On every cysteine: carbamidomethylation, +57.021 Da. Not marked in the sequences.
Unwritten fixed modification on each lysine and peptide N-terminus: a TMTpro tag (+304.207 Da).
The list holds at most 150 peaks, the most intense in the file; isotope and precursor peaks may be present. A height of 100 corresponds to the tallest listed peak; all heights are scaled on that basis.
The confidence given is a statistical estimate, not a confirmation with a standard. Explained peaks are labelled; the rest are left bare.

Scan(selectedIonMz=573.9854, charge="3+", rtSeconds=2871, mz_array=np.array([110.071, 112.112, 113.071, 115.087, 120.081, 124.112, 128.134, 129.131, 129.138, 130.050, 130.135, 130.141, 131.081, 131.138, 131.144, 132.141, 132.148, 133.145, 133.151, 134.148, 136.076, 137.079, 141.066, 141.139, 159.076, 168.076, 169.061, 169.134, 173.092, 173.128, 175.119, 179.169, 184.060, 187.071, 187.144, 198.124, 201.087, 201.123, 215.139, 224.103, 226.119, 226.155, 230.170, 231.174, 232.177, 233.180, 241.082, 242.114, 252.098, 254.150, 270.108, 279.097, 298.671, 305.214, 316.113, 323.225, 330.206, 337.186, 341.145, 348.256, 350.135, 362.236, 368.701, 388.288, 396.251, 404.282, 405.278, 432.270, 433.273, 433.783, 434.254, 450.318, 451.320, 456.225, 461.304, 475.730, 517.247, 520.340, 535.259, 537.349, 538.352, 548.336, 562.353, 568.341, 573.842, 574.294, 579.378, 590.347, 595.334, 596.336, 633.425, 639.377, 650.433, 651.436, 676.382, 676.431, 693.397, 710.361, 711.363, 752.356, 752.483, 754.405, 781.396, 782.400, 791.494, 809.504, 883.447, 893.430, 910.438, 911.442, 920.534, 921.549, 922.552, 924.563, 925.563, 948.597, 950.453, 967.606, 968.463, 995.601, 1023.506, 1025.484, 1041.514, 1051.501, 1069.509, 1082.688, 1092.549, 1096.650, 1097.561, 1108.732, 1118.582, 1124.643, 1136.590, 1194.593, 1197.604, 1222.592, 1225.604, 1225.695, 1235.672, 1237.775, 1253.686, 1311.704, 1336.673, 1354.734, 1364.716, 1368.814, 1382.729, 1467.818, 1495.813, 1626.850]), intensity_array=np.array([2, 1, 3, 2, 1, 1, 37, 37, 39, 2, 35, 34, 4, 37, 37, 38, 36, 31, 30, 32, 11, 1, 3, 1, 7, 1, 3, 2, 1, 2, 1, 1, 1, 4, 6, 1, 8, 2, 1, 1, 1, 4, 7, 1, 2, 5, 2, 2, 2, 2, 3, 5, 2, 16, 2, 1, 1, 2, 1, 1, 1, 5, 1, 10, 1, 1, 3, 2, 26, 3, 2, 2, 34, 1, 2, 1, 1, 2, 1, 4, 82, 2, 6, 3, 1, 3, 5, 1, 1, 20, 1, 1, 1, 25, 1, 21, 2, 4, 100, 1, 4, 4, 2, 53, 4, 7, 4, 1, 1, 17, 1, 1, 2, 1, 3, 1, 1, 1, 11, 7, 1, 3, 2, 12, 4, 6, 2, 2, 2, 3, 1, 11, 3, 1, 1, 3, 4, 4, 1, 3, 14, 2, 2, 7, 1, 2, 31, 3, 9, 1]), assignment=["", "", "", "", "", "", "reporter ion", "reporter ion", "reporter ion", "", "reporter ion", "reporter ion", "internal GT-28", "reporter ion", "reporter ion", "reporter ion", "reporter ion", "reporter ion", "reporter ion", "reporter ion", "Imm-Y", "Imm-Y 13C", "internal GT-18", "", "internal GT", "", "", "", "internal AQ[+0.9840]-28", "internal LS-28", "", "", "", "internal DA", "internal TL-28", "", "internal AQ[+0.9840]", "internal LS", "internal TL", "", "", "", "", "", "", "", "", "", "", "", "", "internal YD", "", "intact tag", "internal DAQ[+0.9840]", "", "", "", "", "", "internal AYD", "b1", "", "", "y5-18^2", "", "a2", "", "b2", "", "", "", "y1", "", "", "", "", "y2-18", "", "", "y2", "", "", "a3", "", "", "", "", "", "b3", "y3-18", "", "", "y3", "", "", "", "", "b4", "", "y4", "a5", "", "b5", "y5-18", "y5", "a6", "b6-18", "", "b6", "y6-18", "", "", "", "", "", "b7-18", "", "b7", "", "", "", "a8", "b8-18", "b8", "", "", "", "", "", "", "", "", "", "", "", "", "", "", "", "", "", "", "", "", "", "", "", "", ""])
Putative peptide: GAYDAQ[+0.9840]GTLSK (prob. 99%)
Modifications: deamidation on Q6
Chemical formula: C63[13C]14H124N14[15N]4O25
Precursor mass error: +0.4 ppm
Bond coverage: 10 of 10
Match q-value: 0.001
Observed mass: 1718.934 Da

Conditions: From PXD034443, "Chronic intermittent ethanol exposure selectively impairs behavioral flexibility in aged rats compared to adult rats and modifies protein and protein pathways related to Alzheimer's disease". This sample is of Rattus norvegicus origin. The sample: material: hippocampus; time: aged (70 weeks old at start); tmt mix: ethanol gavage and water gavage rats; fraction: 21. Proteolysis: trypsin. These spectra were measured on Q Exactive HF.